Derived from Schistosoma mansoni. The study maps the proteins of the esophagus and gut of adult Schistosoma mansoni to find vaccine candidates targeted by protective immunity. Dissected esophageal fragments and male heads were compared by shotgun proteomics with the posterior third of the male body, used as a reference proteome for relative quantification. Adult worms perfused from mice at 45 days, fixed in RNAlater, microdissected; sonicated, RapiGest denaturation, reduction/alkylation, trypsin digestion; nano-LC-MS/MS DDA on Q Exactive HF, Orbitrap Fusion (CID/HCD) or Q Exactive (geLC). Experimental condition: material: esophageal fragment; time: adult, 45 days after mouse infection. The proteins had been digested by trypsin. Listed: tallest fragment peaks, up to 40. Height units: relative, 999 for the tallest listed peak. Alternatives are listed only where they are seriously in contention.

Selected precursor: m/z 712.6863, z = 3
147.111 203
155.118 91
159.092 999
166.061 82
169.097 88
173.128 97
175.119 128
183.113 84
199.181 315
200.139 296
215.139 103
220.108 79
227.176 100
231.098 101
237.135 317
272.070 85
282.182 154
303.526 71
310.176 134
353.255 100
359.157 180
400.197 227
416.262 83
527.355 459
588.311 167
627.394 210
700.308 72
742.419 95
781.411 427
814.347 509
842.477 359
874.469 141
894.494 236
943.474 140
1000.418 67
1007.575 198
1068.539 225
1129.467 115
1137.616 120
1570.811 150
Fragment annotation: 147.111 (y1), 310.176 (y2), 781.411 (y6), 894.494 (y7), 1007.575 (y8), 237.135 (b2), 400.197 (b3), 700.308 (b6), 814.347 (b7), 1000.418 (b8), 1129.467 (b9), 199.181 (int(LL-28)), 215.139 (int(LT)), 227.176 (int(LL)), 231.098 (int(TE)), 359.157 (int(TEQ)), 159.092 (Imm-W)
Proposed peptide: VHYADNNWELLTEQLYK
Est. probability: 99%
Modifications: none
Chemical formula: C98H142N24O30
Theoretical neutral mass: 2135.0324 Da
Mass error: +2.2 ppm
Intensity explained: 55%
Bonds covered: 10 of 16
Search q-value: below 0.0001
Observed mass: 2135.037 Da